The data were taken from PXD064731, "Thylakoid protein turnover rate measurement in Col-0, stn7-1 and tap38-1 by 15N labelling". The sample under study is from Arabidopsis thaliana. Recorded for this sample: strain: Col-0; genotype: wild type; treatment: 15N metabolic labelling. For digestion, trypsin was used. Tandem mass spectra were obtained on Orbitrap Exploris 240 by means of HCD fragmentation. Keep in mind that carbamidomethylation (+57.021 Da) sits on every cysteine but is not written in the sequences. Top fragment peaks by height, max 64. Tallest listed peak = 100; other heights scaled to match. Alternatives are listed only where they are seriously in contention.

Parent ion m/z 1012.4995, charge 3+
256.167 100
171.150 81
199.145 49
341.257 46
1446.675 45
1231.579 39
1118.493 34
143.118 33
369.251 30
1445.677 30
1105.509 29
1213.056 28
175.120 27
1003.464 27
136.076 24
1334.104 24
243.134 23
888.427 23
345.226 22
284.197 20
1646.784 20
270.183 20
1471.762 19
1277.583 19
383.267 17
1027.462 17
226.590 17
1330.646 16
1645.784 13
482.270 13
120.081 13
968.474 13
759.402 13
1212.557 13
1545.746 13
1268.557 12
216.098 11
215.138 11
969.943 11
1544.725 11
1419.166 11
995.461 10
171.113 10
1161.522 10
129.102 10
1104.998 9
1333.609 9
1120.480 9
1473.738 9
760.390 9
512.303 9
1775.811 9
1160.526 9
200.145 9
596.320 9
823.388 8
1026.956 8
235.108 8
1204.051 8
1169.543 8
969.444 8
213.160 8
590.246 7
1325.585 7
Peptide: VVGILESQ(deam)GVDYETVDVLDDEYNHGLR
Confidence in the match: 0.35
Next best: VVGILESQGVDYETVDVLDDEYNHGLR isolated at M+1 - 0.10
The extra dalton could be deamidation or an isotope peak.
Explained peaks for the first candidate: 136.076: immonium Y, 143.118: GI-CO internal, 171.113: GI internal, 171.150: a2, 175.120: y1, 199.145: b2, 213.160: VL internal, 215.138: LE-CO internal, 243.134: LE internal, 256.167: b3, 270.183: VGI internal, 284.197: GIL internal, 341.257: a4, 345.226: y3, 369.251: b4, 383.267: VGIL internal, 596.320: y5, 759.402: y6, 823.388: y14++, 888.427: y7, 969.444: y16++, 969.943: y16++ M+1, 1003.464: y8, 1026.956: y17++, 1027.462: y17++ M+1, 1104.998: y19++, 1118.493: y9, 1160.526: y20-H2O++, 1169.543: y20++, 1204.051: y21-H2O++, 1213.056: y21++, 1231.579: y10, 1268.557: y22-H2O++, 1277.583: y22++, 1325.585: y23-NH3++, 1330.646: y11, 1334.104: y23++, 1419.166: y25++, 1445.677: y12, 1446.675: y12 M+1, 1473.738: b14-H2O, 1544.725: y13, 1645.784: y14, 1646.784: y14 M+1